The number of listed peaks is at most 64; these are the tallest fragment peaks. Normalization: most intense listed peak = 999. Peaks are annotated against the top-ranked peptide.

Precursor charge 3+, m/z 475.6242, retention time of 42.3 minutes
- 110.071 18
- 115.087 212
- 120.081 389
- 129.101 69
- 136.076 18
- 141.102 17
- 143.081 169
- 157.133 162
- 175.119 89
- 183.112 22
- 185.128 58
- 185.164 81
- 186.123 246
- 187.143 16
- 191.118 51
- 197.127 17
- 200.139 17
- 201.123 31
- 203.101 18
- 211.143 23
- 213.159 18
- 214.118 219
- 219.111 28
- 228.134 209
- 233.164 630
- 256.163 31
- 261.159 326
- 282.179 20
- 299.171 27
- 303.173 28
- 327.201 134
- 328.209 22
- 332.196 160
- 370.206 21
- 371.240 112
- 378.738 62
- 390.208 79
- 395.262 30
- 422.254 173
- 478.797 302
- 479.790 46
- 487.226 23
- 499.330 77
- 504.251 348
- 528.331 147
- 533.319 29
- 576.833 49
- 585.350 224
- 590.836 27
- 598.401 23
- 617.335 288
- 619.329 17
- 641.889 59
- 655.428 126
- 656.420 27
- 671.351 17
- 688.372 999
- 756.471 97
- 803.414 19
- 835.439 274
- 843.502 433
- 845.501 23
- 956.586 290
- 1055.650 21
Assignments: y1+ +R 175.119, y3+ +PV 371.240, y3++ 186.123, y4+ +K 499.330, y5+ +V 598.401, y6+ +G 655.428, y7+ +T 756.471, y7++ 378.738, y8+ +S 843.502, y8++ 422.254, y9+ +I 956.586, y9++ 478.797, y10+ +V 1055.650, y10++ 528.331, y11++ +N 585.350, y12++ +I 641.889, b2+ +AA 143.081, b3+ +I 256.163, b4+ +N 370.206, y11-NH3++ 576.833, a2+ 115.087, int. AIN 299.171, int. INV 327.201
Proposed peptides:
1. AAINVISTGVKPVR (prob. 0.99)
Mods: none | Mass error: -0.2 ppm | Share of listed intensity explained: 39% | Backbone bonds with an ion: 11 of 13 | Protein: Cytochrome b-c1 complex subunit Rieske, mitochondrial (100114128, A0A7M6UG90) | Taxon: Nasonia vitripennis | Neutral mass: 1423.851 Da | Residues whose order the peaks leave open: P12-V13

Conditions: Origin (species): Nasonia vitripennis. enzyme=trypsin. Acquired on Q Exactive HF.